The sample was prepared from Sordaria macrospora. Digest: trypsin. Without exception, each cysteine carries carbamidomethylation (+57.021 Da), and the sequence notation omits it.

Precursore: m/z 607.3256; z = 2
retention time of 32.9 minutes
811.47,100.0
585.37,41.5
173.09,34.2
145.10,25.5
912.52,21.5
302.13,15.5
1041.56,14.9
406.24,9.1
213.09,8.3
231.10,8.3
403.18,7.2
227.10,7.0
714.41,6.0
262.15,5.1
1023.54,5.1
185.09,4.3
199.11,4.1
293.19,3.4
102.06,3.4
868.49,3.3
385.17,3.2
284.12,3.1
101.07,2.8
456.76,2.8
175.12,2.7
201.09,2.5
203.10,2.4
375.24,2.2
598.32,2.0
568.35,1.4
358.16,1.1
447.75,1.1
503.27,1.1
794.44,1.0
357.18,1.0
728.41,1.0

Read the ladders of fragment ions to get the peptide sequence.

Precursor at m/z 607.3256 and 2+, hence neutral mass 1212.637 Da.

The y-ion series, read from the C-terminus, with a start of 19.018 (water plus a proton):
y1 175.12: +156.10 = R
y2 262.15: +87.03 = S
y3 375.24: +113.09 = L/I
y5 585.37: +210.13 = a gap that fits L/I + P (order open)
y6 714.41: +129.04 = E
y7 811.47: +97.06 = P
y8 912.52: +101.05 = T
y9 1041.56: +129.04 = E
Beyond the last y ion, up to the whole peptide (MH+): 172.08 = a gap that fits A + T (order open)

The b series is read from the N-terminus and starts from a proton (1.007):
b2 173.09: +172.08 = a gap that fits A + T (order open)
b3 302.13: +129.04 = E
b4 403.18: +101.05 = T

Sequence with mass gaps: [gap 172.08]ETPE[gap 210.13]LSR. L stands for leucine or isoleucine, which have the same mass.

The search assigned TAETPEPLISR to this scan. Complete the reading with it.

- TA: calculated 172.085, observed 172.08
- PL: calculated 210.137, observed 210.13
Whole peptide: calculated 1212.635 Da, measured 1212.637.

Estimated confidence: almost certain
Ion assignments: {"102.06": "immonium E", "145.10": "a2", "173.09": "b2", "175.12": "y1", "199.11": "int(TP)", "201.09": "int(AE)", "203.10": "int(ET-CO)", "213.09": "int(ET-H2O)", "227.10": "int(PE)", "231.10": "int(ET)", "262.15": "y2", "284.12": "b3-H2O", "293.19": "y5^2+", "302.13": "b3", "375.24": "y3", "385.17": "b4-H2O", "403.18": "b4", "406.24": "y7^2+", "447.75": "y8-H2O^2+", "456.76": "y8^2+", "568.35": "y5-NH3", "585.37": "y5", "598.32": "precursor-H2O^2+", "714.41": "y6", "794.44": "y7-NH3", "811.47": "y7", "912.52": "y8", "1023.54": "y9-H2O", "1041.56": "y9"}